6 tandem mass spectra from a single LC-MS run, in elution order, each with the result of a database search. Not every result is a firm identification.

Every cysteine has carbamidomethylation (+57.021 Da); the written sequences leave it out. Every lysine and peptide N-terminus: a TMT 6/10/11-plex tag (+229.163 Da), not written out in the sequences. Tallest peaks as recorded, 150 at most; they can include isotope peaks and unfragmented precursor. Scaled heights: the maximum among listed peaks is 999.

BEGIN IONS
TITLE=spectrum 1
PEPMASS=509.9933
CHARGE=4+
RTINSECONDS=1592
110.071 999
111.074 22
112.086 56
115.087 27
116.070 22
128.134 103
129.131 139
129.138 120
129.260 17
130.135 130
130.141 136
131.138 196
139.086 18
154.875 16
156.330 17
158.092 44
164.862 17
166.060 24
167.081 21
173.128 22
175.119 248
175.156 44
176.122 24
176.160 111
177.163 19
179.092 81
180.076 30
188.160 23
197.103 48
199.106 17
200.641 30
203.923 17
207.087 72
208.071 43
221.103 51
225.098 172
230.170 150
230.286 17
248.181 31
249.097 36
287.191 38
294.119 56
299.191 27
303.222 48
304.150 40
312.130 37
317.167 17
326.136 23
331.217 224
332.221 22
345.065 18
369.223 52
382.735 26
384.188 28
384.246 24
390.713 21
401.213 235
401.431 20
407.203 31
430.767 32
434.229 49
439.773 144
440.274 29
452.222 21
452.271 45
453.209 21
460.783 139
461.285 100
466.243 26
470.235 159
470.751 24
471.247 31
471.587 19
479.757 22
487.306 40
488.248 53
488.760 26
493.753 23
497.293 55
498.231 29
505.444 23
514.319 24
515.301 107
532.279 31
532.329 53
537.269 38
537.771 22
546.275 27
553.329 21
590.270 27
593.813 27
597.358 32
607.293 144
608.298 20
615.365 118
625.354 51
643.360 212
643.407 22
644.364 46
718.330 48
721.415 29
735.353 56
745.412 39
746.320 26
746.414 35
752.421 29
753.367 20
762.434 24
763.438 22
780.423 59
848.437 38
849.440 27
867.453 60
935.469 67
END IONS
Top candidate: TPSQHSHSIQHS[Phospho]PER
How sure: 0.99
Other candidates: none close
Modifications: phosphorylation on S12 | Formula: C79[13C]4H131N27[15N]O30P | Monoisotopic mass: 2035.9428 Da | Mass error: +0.6 ppm | Explained intensity: 69% | Backbone bonds with an ion: 8 of 14 | Observed mass: 2035.944 Da
Peak annotations: 175.119 (y1) | 401.213 (y3) | 331.217 (b1) | 515.301 (b3) | 643.360 (b4) | 780.423 (b5) | 390.713 (b5^2) | 867.453 (b6) | 434.229 (b6^2) | 546.275 (b8^2) | 158.092 (y1-NH3) | 384.188 (y3-NH3) | 470.235 (y4-H3PO4) | 607.293 (y5-H3PO4) | 304.150 (y5-H3PO4^2) | 735.353 (y6-H3PO4) | 848.437 (y7-H3PO4) | 935.469 (y8-H3PO4) | 497.293 (b3-H2O) | 625.354 (b4-H2O) | 493.753 (b7-H2O^2) | 537.269 (b8-H2O^2) | 593.813 (b9-H2O^2) | 303.222 (a1) | 487.306 (a3) | 615.365 (a4) | 752.421 (a5) | 197.103 (int(HS-CO)) | 207.087 (int(HS-H2O)) | 225.098 (int(HS)) | 294.119 (int(SHS-H2O)) | 312.130 (int(SHS)) | 466.243 (int(HSIQ)) | 110.071 (immonium H) | 112.086 (immonium R-NH3) | 230.170 (intact tag) | 128.134 (reporter ion) | 129.131 (reporter ion) | 129.138 (reporter ion) | 130.135 (reporter ion) | 130.141 (reporter ion) | 131.138 (reporter ion) | 111.074 (immonium H+i) | 176.122 (y1+i) | 332.221 (b1+i) | 537.771 (b8-H2O^2+i) | 608.298 (y5-H3PO4+i) | 644.364 (b4+i) | 849.440 (y7-H3PO4+i)

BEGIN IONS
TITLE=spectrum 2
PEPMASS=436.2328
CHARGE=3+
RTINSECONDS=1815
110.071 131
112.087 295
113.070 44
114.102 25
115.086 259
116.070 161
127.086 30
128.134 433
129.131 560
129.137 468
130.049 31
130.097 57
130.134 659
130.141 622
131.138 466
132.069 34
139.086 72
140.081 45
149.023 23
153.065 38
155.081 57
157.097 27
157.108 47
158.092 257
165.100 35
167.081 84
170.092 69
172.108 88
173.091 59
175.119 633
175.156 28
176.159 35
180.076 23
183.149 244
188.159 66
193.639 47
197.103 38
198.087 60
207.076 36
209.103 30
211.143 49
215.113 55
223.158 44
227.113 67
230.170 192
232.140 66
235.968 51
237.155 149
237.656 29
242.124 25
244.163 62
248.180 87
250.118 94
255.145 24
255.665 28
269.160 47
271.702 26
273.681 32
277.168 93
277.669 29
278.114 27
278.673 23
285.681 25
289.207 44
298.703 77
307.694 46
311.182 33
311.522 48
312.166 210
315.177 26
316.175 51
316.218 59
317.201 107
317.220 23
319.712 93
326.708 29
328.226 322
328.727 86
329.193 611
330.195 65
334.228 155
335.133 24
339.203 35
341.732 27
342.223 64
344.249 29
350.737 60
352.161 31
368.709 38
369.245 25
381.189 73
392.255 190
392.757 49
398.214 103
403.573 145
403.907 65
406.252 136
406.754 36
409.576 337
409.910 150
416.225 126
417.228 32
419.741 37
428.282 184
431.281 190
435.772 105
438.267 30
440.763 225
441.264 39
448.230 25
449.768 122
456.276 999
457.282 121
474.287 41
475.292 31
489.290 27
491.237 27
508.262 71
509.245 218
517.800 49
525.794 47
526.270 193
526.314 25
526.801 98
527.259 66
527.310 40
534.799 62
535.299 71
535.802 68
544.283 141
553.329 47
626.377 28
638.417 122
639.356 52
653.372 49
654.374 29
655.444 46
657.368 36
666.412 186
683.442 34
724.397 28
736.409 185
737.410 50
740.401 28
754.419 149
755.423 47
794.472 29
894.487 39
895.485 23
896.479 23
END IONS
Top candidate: SRPIQS[Phospho]PGR
How sure: 0.99
Other candidates: none close
Modifications: phosphorylation on S6 | Formula: C49[13C]4H93N17[15N]O18P | Monoisotopic mass: 1305.6757 Da | Mass error: +0.6 ppm | Explained intensity: 58% | Backbone bonds with an ion: 8 of 8 | Observed mass: 1305.677 Da
Peak annotations: 175.119 (y1) | 232.140 (y2) | 329.193 (y3) | 165.100 (y3^2) | 317.201 (b1) | 237.155 (b2^2) | 285.681 (b3^2) | 683.442 (b4) | 342.223 (b4^2) | 406.252 (b5^2) | 157.108 (y1-H2O) | 158.092 (y1-NH3) | 215.113 (y2-NH3) | 311.182 (y3-H2O) | 312.166 (y3-NH3) | 398.214 (y4-H3PO4) | 526.270 (y5-H3PO4) | 639.356 (y6-H3PO4) | 736.409 (y7-H3PO4) | 368.709 (y7-H3PO4^2) | 456.276 (b2-NH3) | 553.329 (b3-NH3) | 277.168 (b3-NH3^2) | 666.412 (b4-NH3) | 794.472 (b5-NH3) | 440.763 (b6-H3PO4^2) | 489.290 (b7-H3PO4^2) | 517.800 (b8-H3PO4^2) | 289.207 (a1) | 655.444 (a4) | 403.573 (prec-H3PO4^3) | 127.086 (int(PG-CO)) | 155.081 (int(PG)) | 183.149 (int(PI-CO)) | 211.143 (int(PI)) | 339.203 (int(PIQ)) | 112.087 (immonium R-NH3) | 230.170 (intact tag) | 128.134 (reporter ion) | 129.131 (reporter ion) | 129.137 (reporter ion) | 130.134 (reporter ion) | 130.141 (reporter ion) | 131.138 (reporter ion) | 237.656 (b2^2+i) | 277.669 (b3-NH3^2+i) | 330.195 (y3+i) | 403.907 (prec-H3PO4^3+i) | 406.754 (b5^2+i) | 441.264 (b6-H3PO4^2+i) | 457.282 (b2-NH3+i) | 737.410 (y7-H3PO4+i)

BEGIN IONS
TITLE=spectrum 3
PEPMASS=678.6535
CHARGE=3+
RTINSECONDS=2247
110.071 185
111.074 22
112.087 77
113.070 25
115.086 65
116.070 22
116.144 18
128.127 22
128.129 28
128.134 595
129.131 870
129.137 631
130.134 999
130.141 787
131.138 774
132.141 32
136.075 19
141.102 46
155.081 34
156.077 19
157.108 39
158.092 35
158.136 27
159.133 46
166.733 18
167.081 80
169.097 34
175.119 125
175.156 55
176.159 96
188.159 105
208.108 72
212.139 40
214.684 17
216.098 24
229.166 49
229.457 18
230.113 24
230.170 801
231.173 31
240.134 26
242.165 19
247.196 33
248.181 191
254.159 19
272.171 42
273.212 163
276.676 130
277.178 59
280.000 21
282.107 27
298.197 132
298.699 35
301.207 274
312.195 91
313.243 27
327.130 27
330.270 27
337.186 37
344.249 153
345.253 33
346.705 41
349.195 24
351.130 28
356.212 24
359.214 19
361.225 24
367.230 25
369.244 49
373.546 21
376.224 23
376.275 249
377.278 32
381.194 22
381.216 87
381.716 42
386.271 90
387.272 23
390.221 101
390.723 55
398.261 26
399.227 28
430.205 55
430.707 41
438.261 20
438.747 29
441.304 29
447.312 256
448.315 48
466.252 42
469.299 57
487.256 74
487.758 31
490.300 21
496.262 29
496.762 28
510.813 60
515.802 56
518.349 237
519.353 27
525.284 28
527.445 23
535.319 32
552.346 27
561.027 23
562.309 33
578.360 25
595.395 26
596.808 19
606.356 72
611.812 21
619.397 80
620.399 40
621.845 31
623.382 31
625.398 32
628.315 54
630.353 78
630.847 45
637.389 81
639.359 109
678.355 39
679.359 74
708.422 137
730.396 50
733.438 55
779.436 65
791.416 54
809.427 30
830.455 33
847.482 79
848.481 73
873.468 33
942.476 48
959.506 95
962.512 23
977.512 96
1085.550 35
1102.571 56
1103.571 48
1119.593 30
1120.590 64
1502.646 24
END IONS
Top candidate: RPS[Phospho]AS[Phospho]SPN[Deamidated]NNTAAK
How sure: 0.55
Other candidates: RPS[Phospho]ASS[Phospho]PNNNTAAK as its M+1 isotope 0.25; RPS[Phospho]AS[Phospho]SPNNNTAAK as its M+1 isotope 0.10
Observed mass: 2032.939 Da
Peak annotations for the leading candidate: 376.275 (y1) | 447.312 (y2) | 518.349 (y3) | 619.397 (y4) | 733.438 (y5) | 847.482 (y6) | 962.512 (y7) | 386.271 (b1) | 242.165 (b2^2) | 830.455 (y6-NH3) | 552.346 (b3-H3PO4) | 276.676 (b3-H3PO4^2) | 623.382 (b4-H3PO4) | 312.195 (b4-H3PO4^2) | 112.087 (immonium R-NH3) | 230.170 (intact tag) | 128.127 (reporter ion) | 128.129 (reporter ion) | 128.134 (reporter ion) | 129.131 (reporter ion) | 129.137 (reporter ion) | 130.134 (reporter ion) | 130.141 (reporter ion) | 131.138 (reporter ion) | 132.141 (reporter ion+i) | 231.173 (intact tag+i) | 277.178 (b3-H3PO4^2+i) | 377.278 (y1+i) | 387.272 (b1+i) | 448.315 (y2+i) | 519.353 (y3+i) | 620.399 (y4+i) | 848.481 (y6+i)

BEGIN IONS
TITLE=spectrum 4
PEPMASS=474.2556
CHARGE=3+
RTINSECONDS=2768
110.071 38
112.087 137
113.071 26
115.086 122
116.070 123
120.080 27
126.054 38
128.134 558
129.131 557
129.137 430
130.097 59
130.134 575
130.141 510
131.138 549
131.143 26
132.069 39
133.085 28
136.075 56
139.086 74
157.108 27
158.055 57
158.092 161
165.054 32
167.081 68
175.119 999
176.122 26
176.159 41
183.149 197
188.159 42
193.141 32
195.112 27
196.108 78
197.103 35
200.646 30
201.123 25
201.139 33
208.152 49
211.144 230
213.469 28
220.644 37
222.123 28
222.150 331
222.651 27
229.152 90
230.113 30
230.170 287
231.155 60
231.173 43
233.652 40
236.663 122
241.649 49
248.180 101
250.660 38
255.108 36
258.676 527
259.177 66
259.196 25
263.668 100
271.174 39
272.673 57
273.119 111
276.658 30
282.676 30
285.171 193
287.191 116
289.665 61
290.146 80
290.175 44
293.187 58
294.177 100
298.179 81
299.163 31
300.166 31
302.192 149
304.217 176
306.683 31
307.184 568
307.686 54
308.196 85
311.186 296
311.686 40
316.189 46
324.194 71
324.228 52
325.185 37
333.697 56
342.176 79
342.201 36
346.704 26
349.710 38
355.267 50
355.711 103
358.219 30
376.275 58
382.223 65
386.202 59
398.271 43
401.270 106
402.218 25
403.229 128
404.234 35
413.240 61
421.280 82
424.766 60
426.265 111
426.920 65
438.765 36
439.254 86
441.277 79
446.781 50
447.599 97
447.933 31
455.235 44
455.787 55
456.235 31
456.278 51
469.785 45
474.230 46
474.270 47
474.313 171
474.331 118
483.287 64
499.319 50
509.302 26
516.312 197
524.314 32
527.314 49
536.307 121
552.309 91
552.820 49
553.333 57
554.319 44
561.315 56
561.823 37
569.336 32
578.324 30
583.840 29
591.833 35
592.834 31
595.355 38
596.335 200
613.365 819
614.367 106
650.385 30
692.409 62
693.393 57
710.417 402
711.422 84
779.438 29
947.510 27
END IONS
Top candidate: GRTS[Phospho]PPLLDR
How sure: 0.95
Other candidates: none close
Modifications: phosphorylation on S4 | Formula: C55[13C]4H103N17[15N]O20P | Monoisotopic mass: 1419.7438 Da | Mass error: +0.8 ppm | Explained intensity: 61% | Backbone bonds with an ion: 9 of 9 | Observed mass: 1419.745 Da
Peak annotations: 175.119 (y1) | 290.146 (y2) | 403.229 (y3) | 516.312 (y4) | 613.365 (y5) | 307.184 (y5^2) | 710.417 (y6) | 355.711 (y6^2) | 287.191 (b1) | 222.150 (b2^2) | 272.673 (b3^2) | 157.108 (y1-H2O) | 158.092 (y1-NH3) | 273.119 (y2-NH3) | 386.202 (y3-NH3) | 595.355 (y5-H2O) | 596.335 (y5-NH3) | 298.179 (y5-H2O^2) | 692.409 (y6-H2O) | 693.393 (y6-NH3) | 346.704 (y6-H2O^2) | 779.438 (y7-H3PO4) | 426.265 (b2-NH3) | 527.314 (b3-NH3) | 263.668 (b3-H2O^2) | 259.196 (a1) | 183.149 (int(PL-CO)) | 195.112 (int(PP)) | 211.144 (int(PL)) | 308.196 (int(PPL)) | 324.228 (int(PLL)) | 342.201 (int(LLD)) | 421.280 (int(PPLL)) | 439.254 (int(PLLD)) | 536.307 (int(PPLLD)) | 112.087 (immonium R-NH3) | 230.170 (intact tag) | 128.134 (reporter ion) | 129.131 (reporter ion) | 129.137 (reporter ion) | 130.134 (reporter ion) | 130.141 (reporter ion) | 131.138 (reporter ion) | 131.143 (reporter ion) | 176.122 (y1+i) | 222.651 (b2^2+i) | 231.173 (intact tag+i) | 307.686 (y5^2+i) | 404.234 (y3+i) | 614.367 (y5+i) | 711.422 (y6+i)

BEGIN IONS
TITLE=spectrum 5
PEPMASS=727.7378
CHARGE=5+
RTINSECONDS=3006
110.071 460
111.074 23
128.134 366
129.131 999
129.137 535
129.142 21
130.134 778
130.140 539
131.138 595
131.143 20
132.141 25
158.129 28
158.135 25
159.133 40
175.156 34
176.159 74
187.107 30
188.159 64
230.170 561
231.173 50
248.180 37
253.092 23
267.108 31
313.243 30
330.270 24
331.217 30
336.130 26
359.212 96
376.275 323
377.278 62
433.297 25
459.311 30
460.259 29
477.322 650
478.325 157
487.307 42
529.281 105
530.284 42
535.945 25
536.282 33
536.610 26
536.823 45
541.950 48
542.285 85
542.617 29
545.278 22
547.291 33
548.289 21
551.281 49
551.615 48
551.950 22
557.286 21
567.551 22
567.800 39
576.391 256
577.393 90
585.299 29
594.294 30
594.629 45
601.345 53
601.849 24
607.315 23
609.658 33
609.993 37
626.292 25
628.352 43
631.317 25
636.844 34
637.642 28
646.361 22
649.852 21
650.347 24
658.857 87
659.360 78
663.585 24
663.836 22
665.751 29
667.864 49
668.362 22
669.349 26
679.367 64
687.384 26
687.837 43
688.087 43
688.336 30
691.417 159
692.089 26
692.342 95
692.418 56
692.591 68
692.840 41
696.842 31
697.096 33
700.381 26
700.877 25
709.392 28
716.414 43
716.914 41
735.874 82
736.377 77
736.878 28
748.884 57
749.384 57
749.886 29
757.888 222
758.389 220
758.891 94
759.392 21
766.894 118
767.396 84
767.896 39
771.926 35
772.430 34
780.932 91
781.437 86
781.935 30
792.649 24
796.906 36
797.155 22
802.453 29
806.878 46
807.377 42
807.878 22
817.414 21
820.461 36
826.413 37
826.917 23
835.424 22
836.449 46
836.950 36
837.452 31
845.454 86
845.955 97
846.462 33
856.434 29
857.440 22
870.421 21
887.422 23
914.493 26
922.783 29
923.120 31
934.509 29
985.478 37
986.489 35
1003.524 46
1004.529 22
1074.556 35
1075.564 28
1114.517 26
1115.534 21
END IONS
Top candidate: ETSVS[Phospho]KEDT[Phospho]DHEEKAS[Phospho]NEDVTK
How sure: 0.95
Other candidates: none close
Modifications: phosphorylation on S5, phosphorylation on T9 and phosphorylation on S16 | Formula: C131[13C]16H243N32[15N]4O63P3 | Monoisotopic mass: 3633.6549 Da | Mass error: -0.6 ppm | Explained intensity: 69% | Backbone bonds with an ion: 10 of 21 | Observed mass: 3633.653 Da
Peak annotations: 376.275 (y1) | 477.322 (y2) | 576.391 (y3) | 691.417 (y4) | 820.461 (y5) | 934.509 (y6) | 359.212 (b1) | 460.259 (b2) | 547.291 (b3) | 646.361 (b4) | 459.311 (y2-H2O) | 802.453 (y5-H2O) | 1003.524 (y7-H3PO4) | 1074.556 (y8-H3PO4) | 716.414 (y9-H3PO4^2) | 780.932 (y10-H3PO4^2) | 845.454 (y11-H3PO4^2) | 529.281 (b3-H2O) | 628.352 (b4-H2O) | 536.823 (b6-H3PO4^2) | 601.345 (b7-H3PO4^2) | 658.857 (b8-H3PO4^2) | 806.878 (b10-H3PO4^2) | 331.217 (a1) | 187.107 (int(SV)) | 253.092 (int(DH)) | 267.108 (int(HE)) | 487.307 (int(KE)) | 687.384 (int(EEKA)) | 110.071 (immonium H) | 230.170 (intact tag) | 128.134 (reporter ion) | 129.131 (reporter ion) | 129.137 (reporter ion) | 129.142 (reporter ion) | 130.134 (reporter ion) | 130.140 (reporter ion) | 131.138 (reporter ion) | 131.143 (reporter ion) | 111.074 (immonium H+i) | 132.141 (reporter ion+i) | 231.173 (intact tag+i) | 377.278 (y1+i) | 478.325 (y2+i) | 530.284 (b3-H2O+i) | 577.393 (y3+i) | 601.849 (b7-H3PO4^2+i) | 659.360 (b8-H3PO4^2+i) | 692.418 (y4+i) | 716.914 (y9-H3PO4^2+i) | 781.437 (y10-H3PO4^2+i) | 781.935 (y10-H3PO4^2+2i) | 807.377 (b10-H3PO4^2+i) | 807.878 (b10-H3PO4^2+2i) | 845.955 (y11-H3PO4^2+i) | 846.462 (y11-H3PO4^2+2i) | 1004.529 (y7-H3PO4+i) | 1075.564 (y8-H3PO4+i)

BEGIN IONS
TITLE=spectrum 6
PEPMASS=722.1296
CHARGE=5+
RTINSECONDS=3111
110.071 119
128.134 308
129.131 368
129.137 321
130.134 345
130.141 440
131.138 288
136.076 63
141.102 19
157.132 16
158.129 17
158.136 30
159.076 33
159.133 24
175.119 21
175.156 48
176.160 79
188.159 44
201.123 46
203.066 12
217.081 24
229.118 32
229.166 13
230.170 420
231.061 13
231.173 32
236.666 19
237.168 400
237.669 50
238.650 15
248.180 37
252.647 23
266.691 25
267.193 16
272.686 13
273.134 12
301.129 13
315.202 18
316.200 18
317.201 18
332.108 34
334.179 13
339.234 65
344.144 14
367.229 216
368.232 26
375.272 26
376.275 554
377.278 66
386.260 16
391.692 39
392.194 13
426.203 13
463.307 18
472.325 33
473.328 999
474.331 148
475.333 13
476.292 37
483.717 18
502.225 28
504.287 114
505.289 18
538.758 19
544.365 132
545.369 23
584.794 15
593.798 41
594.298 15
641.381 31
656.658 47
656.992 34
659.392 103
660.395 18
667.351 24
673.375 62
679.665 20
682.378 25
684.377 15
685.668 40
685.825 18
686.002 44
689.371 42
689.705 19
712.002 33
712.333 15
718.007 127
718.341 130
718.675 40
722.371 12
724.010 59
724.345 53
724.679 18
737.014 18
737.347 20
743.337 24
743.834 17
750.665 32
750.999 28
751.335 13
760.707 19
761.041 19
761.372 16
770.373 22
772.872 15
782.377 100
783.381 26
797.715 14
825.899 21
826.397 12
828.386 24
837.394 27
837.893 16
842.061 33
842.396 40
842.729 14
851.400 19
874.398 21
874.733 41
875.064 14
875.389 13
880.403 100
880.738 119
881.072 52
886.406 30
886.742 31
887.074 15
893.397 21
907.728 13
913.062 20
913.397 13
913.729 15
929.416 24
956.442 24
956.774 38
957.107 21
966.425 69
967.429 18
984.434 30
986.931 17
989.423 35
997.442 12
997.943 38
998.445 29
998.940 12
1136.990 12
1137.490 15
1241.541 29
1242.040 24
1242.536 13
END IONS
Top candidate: HHYDS[Phospho]DEKSETRENGVT[Phospho]DDLDAPK as its M+1 isotope
How sure: 0.25
Other candidates: HHYDS[Phospho]DEKS[Phospho]ETRENGVTDDLDAPK as its M+1 isotope 0.25; HHYDS[Phospho]DEKSET[Phospho]RENGVTDDLDAPK as its M+1 isotope 0.20; HHYDSDEKS[Phospho]ET[Phospho]REN[Deamidated]GVTDDLDAPK 0.10
Observed mass: 3605.612 Da (M+1 peak)
Peak annotations for the leading candidate: 376.275 (y1) | 473.328 (y2) | 237.168 (y2^2) | 544.365 (y3) | 272.686 (y3^2) | 659.392 (y4) | 367.229 (b1) | 504.287 (b2) | 252.647 (b2^2) | 667.351 (b3) | 334.179 (b3^2) | 782.377 (b4) | 391.692 (b4^2) | 641.381 (y4-H2O) | 851.400 (b5-H3PO4) | 426.203 (b5-H3PO4^2) | 966.425 (b6-H3PO4) | 483.717 (b6-H3PO4^2) | 339.234 (a1) | 476.292 (a2) | 201.123 (int(DL-CO)) | 203.066 (int(DD-CO)) | 217.081 (int(SE)) | 229.118 (int(DL)) | 231.061 (int(DD)) | 273.134 (int(HY-CO)) | 301.129 (int(HY)) | 344.144 (int(DDL)) | 689.371 (int(DEKS)) | 110.071 (immonium H) | 136.076 (immonium Y) | 230.170 (intact tag) | 128.134 (reporter ion) | 129.131 (reporter ion) | 129.137 (reporter ion) | 130.134 (reporter ion) | 130.141 (reporter ion) | 131.138 (reporter ion) | 231.173 (intact tag+i) | 237.669 (y2^2+i) | 368.232 (b1+i) | 377.278 (y1+i) | 392.194 (b4^2+i) | 474.331 (y2+i) | 475.333 (y2+2i) | 505.289 (b2+i) | 545.369 (y3+i) | 660.395 (y4+i) | 783.381 (b4+i) | 967.429 (b6-H3PO4+i)

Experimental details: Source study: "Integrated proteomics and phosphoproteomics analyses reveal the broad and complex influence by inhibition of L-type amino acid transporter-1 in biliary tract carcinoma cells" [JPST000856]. Organism: Homo sapiens. Conditions of this sample: strain: KKU-100; material: biliary tract cancer cells; extract: IMAC phosphopeptide enrichment. The protein sample was treated with trypsin for digestion. Measurements were performed with Q Exactive as the instrument.